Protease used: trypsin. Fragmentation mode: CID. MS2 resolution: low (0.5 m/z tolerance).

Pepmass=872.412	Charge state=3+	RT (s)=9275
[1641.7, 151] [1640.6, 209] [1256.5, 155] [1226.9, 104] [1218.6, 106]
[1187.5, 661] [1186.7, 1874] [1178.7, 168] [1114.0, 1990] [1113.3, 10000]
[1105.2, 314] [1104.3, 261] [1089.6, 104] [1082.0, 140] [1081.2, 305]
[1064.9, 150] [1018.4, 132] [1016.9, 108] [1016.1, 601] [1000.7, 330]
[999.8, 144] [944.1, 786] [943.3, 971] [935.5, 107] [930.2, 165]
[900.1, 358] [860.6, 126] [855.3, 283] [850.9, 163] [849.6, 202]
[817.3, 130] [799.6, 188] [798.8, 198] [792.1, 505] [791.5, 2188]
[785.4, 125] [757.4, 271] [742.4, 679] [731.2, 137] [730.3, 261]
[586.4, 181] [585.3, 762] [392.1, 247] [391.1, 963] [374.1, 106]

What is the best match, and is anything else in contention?
1) NEFPEISTTSKYEANM[Oxidation]GDPEVLK (0.99)

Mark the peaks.
391.1 -> b3; 392.1 -> b3 isotope; 585.3 -> y5; 586.4 -> y5 isotope; 730.3 -> b6; 731.2 -> b6 isotope; 742.4 -> y20+++; 757.4 -> y7; 791.5 -> y21+++; 849.6 -> y15++; 900.1 -> y16++; 943.3 -> y17++; 1016.1 -> b18++; 1113.3 -> y20++; 1186.7 -> y21++

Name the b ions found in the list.
b3, b6 and b18.

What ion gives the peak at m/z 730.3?
m/z 730.3 represents b6, namely the first 6 residues (NEFPEI), charge 1+.